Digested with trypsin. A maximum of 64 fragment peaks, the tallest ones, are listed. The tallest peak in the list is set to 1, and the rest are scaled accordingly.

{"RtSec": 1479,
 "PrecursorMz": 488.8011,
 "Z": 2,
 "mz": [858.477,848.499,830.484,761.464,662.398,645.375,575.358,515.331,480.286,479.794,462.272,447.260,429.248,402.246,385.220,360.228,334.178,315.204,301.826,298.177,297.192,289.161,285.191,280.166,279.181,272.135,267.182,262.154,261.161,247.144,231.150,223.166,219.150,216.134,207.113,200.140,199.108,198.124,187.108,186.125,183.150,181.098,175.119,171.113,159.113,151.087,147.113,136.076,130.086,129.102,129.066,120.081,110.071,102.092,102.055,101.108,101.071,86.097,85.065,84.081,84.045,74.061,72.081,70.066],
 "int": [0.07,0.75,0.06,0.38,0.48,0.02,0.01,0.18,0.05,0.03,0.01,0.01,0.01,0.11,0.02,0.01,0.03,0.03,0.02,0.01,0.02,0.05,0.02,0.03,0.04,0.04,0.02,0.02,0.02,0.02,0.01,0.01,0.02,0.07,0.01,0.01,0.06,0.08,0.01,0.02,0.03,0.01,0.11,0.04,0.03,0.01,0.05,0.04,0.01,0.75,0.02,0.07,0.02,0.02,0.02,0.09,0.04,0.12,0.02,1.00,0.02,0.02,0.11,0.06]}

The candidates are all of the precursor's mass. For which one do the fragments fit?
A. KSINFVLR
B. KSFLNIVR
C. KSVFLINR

Answer: C

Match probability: 99%
What each peak is:
immonium K-NH3: 84.08
y7: 848.50
y5: 662.40
y6: 761.46
y4: 515.33
immonium L/I: 86.10
y3: 402.25
y1: 175.12
immonium V: 72.08
a1: 101.11
b2-H2O: 198.12
immonium F: 120.08
b2: 216.13
y7-H2O: 830.48
b2-NH3: 199.11
y2: 289.16
precursor-NH3++: 480.29
y2-NH3: 272.14
b5-H2O++: 279.18
b3: 315.20
internal SVF: 334.18
precursor-H2O++: 479.79
internal SV-CO: 159.11
y3-NH3: 385.22
internal FL: 261.16
internal VF: 247.14
b3-H2O: 297.19
internal VF-CO: 219.15
y5-NH3: 645.38
b5: 575.36
b4: 462.27
internal SVFL: 447.26
b3-NH3: 298.18
internal SV: 187.11
internal VFL: 360.23